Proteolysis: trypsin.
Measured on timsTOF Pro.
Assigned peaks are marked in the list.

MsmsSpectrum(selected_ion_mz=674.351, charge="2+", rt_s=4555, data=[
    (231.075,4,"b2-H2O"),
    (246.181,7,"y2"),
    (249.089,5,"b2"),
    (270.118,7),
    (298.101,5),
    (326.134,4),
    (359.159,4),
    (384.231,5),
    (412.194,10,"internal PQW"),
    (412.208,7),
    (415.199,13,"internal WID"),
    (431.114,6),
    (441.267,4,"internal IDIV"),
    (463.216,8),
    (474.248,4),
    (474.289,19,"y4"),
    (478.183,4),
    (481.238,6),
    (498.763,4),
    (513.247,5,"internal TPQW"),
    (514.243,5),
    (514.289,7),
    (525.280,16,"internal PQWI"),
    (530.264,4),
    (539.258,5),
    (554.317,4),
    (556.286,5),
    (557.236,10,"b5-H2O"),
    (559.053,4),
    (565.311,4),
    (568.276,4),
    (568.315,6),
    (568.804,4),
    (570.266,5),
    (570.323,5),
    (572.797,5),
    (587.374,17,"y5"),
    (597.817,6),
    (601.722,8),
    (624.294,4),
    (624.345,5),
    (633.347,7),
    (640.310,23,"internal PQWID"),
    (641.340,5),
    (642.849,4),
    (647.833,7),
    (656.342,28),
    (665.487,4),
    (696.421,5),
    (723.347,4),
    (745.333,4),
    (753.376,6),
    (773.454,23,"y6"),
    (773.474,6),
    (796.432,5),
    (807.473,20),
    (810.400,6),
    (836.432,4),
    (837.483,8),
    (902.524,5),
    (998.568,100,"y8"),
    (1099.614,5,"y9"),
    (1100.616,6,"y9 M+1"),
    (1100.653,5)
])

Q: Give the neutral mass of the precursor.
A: It is 1346.687 Da, since (m/z − 1.00728) × 2 gives that value.

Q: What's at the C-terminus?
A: K, lysine.

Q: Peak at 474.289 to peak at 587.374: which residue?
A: The difference is 113.085, which corresponds to leucine or isoleucine (L/I), residue mass 113.084.

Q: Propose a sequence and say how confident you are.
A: M(ox)TTPQWIDIVK, confident, 99%